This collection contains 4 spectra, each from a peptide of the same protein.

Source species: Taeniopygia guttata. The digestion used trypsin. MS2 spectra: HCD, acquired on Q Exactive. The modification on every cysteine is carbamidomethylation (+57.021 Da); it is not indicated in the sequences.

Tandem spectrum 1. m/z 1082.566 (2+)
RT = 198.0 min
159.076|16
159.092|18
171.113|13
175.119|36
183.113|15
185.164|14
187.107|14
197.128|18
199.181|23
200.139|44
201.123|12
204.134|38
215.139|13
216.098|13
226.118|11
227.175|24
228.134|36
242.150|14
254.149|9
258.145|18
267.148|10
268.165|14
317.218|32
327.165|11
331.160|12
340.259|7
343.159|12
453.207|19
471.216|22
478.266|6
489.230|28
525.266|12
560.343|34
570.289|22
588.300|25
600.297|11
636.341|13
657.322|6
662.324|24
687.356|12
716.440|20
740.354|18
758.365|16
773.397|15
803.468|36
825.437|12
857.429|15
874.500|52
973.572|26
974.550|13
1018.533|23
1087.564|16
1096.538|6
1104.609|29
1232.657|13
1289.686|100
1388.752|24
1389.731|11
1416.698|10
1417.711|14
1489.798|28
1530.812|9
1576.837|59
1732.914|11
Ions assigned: 159.08 -> b2; 171.11 -> internal AV; 183.11 -> internal TV-H2O; 187.11 -> y2-NH3; 201.12 -> internal TV; 204.13 -> y2; 216.10 -> internal ASG; 258.15 -> b3; 317.22 -> y3; 327.17 -> b4-H2O; 331.16 -> internal VSSG; 471.22 -> b6-H2O; 489.23 -> b6; 560.34 -> y6; 570.29 -> b7-H2O; 588.30 -> b7; 636.34 -> y14-H2O++; 657.32 -> b8-H2O; 716.44 -> y8; 758.37 -> b9-H2O; 803.47 -> y9; 857.43 -> b10-H2O; 874.50 -> y10; 973.57 -> y11; 1104.61 -> y12; 1232.66 -> y13; 1289.69 -> y14; 1388.75 -> y15; 1489.80 -> y16; 1576.84 -> y17; 1732.91 -> y19
Rank 1: SAVSSGVSTVGQMVASGVGSVLGK (99%)

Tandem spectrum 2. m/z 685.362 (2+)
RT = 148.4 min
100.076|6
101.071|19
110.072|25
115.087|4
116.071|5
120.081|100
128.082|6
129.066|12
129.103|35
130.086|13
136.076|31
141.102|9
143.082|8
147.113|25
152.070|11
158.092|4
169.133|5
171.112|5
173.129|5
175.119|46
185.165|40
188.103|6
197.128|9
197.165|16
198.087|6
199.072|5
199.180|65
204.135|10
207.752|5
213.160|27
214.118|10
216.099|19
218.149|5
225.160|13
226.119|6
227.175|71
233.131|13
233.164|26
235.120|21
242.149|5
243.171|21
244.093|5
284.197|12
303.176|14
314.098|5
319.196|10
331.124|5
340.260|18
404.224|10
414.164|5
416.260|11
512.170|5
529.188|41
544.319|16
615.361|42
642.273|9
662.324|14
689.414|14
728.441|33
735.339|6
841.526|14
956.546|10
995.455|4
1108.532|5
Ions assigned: 101.07 -> immonium Q; 158.09 -> y1-NH3; 175.12 -> y1; 199.07 -> b2; 303.18 -> y2; 331.12 -> internal SQD; 414.16 -> b4; 416.26 -> y3; 512.17 -> b5-NH3; 529.19 -> b5; 544.32 -> y4; 615.36 -> y5; 642.27 -> b6; 728.44 -> y6; 841.53 -> y7; 956.55 -> y8
Rank 1: [Gln->pyro-Glu]-QSSQDLLAQLQR (90%)

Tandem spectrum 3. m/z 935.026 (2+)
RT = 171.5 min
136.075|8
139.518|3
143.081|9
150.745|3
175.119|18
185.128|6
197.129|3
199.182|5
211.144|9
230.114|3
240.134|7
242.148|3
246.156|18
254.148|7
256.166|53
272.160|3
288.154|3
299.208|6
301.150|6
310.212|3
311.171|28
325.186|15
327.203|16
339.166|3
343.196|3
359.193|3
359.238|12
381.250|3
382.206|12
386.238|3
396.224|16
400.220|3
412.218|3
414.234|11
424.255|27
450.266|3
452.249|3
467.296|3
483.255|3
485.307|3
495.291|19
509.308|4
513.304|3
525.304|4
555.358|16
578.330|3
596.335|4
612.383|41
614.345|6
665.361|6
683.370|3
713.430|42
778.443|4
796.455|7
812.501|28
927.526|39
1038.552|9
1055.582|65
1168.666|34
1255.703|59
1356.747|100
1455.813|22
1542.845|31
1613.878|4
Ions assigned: 143.08 -> b2; 175.12 -> y1; 185.13 -> internal AL; 197.13 -> internal PV; 242.15 -> internal LQ; 246.16 -> y2; 254.15 -> internal GPV; 256.17 -> b3; 272.16 -> internal LAS; 288.15 -> internal SVT; 299.21 -> a4; 310.21 -> internal PVL; 327.20 -> b4; 343.20 -> internal ALAS; 359.19 -> internal ASVT; 359.24 -> y3; 381.25 -> internal PVLA; 386.24 -> a5; 396.22 -> b5-H2O; 414.23 -> b5; 485.31 -> a6; 495.29 -> b6-H2O; 513.30 -> b6; 555.36 -> y5; 596.34 -> b7-H2O; 612.38 -> y6; 614.35 -> b7; 683.37 -> b8-H2O; 713.43 -> y7; 796.46 -> b9-H2O; 812.50 -> y8; 927.53 -> y9; 1038.55 -> y10-NH3; 1055.58 -> y10; 1168.67 -> y11; 1255.70 -> y12; 1356.75 -> y13; 1455.81 -> y14; 1542.85 -> y15; 1613.88 -> y16
Rank 1: AALASVTSLQDVTGPVLAR (99%)

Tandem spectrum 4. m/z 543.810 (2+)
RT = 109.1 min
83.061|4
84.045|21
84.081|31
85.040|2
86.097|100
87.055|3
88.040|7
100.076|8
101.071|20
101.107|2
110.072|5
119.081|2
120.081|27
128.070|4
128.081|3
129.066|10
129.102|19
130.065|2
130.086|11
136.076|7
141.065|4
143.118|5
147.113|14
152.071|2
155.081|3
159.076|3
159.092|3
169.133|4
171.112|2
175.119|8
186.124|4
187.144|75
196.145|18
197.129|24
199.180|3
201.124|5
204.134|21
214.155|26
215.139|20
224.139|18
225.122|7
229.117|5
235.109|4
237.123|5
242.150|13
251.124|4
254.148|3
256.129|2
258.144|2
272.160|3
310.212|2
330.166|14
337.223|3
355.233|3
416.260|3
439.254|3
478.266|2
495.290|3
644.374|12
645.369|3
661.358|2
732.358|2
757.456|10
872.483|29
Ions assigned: 84.05 -> immonium E-H2O; 86.10 -> immonium L/I; 88.04 -> immonium D; 101.07 -> immonium Q; 175.12 -> y1; 187.14 -> a2; 197.13 -> b2-H2O; 201.12 -> internal LD-CO; 214.16 -> internal QL-CO; 215.14 -> b2; 229.12 -> internal LD; 242.15 -> internal QL; 330.17 -> b3; 416.26 -> y3; 644.37 -> y5; 757.46 -> y6; 872.48 -> y7
Rank 1: TLDLVEQLR (99%)

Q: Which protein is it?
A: Perilipin 4 (LOC115490839, A0A674HUC0).

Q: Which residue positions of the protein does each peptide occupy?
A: SAVSSGVSTVGQMVASGVGSVLGK (549-572), QSSQDLLAQLQR (637-648), TLDLVEQLR (649-657), AALASVTSLQDVTGPVLAR (775-793).

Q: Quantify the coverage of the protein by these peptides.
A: Of the 836 residues in the protein, the peptides cover 64, or 8%.